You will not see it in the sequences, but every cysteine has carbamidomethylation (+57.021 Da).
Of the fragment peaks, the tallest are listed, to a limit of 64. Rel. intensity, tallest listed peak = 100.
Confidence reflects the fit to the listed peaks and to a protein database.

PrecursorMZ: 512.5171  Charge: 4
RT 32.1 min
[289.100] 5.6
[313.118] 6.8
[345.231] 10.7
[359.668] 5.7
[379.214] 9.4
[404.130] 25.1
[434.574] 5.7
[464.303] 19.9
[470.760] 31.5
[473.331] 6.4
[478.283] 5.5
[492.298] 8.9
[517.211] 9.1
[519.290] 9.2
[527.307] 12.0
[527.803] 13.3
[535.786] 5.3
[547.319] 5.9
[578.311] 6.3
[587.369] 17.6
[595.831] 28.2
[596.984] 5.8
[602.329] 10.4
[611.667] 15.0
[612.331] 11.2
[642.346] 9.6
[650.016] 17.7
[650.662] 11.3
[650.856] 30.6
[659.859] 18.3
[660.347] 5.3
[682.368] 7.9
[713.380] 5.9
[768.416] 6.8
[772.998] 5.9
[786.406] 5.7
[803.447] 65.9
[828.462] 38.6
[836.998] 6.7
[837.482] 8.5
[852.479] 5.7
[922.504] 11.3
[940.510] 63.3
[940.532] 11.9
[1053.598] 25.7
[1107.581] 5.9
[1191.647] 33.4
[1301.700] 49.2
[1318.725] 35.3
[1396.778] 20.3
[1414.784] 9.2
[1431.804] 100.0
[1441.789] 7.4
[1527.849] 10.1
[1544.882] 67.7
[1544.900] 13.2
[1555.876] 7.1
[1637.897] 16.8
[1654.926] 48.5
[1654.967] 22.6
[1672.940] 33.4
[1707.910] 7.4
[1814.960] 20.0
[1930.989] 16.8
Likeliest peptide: VDCQLLQHLHSENKLGR
Conf.: 0.99
Mods: only the fixed ones
Share of listed intensity explained: 71%
Cleavages seen: 13 of 16
Neutral mass: 2046.039 Da
Matched peaks: 345.231 -> y3 | 473.331 -> y4 | 587.369 -> y5 | 803.447 -> y7 | 940.510 -> y8 | 470.760 -> y8^2+ | 1053.598 -> y9 | 527.307 -> y9^2+ | 595.831 -> y10^2+ | 1318.725 -> y11 | 659.859 -> y11^2+ | 1431.804 -> y12 | 1544.882 -> y13 | 1672.940 -> y14 | 611.667 -> y15^3+ | 650.016 -> y16^3+ | 1107.581 -> b9 | 922.504 -> y8-H2O | 1301.700 -> y11-NH3 | 650.856 -> y11-H2O^2+ | 1414.784 -> y12-NH3 | 1527.849 -> y13-NH3 | 1654.926 -> y14-H2O | 828.462 -> y14-NH3^2+ | 1814.960 -> y15-H2O | 1930.989 -> y16-NH3 | 289.100 -> int. CQ | 379.214 -> int. LQH | 404.130 -> int. DCQ | 492.298 -> int. LLQH

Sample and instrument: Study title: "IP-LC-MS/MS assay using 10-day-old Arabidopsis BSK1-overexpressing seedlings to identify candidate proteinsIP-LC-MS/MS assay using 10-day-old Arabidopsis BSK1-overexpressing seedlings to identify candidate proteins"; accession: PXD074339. The material is from Arabidopsis thaliana. Sample conditions: material: seedlings; time: 10 days; extract: anti-GFP immunoprecipitation. The proteins were cleaved with trypsin. How were the spectra acquired? On timsTOF Pro, using CID.